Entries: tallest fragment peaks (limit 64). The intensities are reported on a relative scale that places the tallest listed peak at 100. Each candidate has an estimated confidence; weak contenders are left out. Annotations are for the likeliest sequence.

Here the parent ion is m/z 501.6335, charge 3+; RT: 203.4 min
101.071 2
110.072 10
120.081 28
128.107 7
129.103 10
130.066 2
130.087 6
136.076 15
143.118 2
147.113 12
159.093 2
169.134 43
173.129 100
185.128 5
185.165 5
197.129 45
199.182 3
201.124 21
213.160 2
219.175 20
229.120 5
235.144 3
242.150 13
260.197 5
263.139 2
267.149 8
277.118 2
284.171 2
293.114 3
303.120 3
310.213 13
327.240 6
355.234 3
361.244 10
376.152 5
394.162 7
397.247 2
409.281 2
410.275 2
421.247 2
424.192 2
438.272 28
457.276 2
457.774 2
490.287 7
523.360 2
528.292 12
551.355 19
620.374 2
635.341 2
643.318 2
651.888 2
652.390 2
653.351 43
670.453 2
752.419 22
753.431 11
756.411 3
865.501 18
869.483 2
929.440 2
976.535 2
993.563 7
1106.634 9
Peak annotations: 101.07 = imm. Q, 129.10 = y1-18, 130.09 = y1-17, 136.08 = imm. Y, 147.11 = y1, 169.13 = PV-28 internal, 173.13 = a2, 185.17 = VI-28 internal, 197.13 = PV internal, 201.12 = b2, 213.16 = VI internal, 235.14 = VY-28 internal, 242.15 = IQ internal, 260.20 = y2, 263.14 = VY internal, 293.11 = YE internal, 310.21 = IPV internal, 355.23 = IQI internal, 361.24 = y3, 376.15 = YET-18 internal, 394.16 = YET internal, 397.25 = b4, 438.27 = PVIQ internal, 490.29 = y4, 551.36 = PVIQI internal, 620.37 = b6-18, 635.34 = y5-18, 651.89 = y11(2+), 652.39 = y11(2+) M+1, 653.35 = y5, 752.42 = y6, 865.50 = y7, 976.54 = y8-17, 993.56 = y8
Peptide: SIPVIQIVYETLK
Conf.: very high, 99%
Lower-ranked matches: none
Modifications: none; Mass error: +2.1 ppm; Bonds covered: 10 of 12; From protein: ATP-dependent RNA helicase DDX1 (DDX1, Q92499); Location: 57-69; Protein's organism: Homo sapiens; Neutral mass: 1501.879 Da; Residues whose order the peaks leave open: S1-I2, P3-V4

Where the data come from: The material is from Homo sapiens. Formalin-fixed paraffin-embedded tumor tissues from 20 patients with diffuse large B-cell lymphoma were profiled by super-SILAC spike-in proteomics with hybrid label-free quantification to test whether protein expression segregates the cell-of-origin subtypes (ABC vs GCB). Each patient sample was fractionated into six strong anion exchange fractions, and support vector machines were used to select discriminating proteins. Conditions of this sample: material: formalin-fixed paraffin-embedded tumor tissue; clinical group: diffuse large B-cell lymphoma; mixed: patient tumor and super-SILAC cell line standard; extract: tryptic peptides, strong anion exchange fractionation. The fragmentation method was HCD.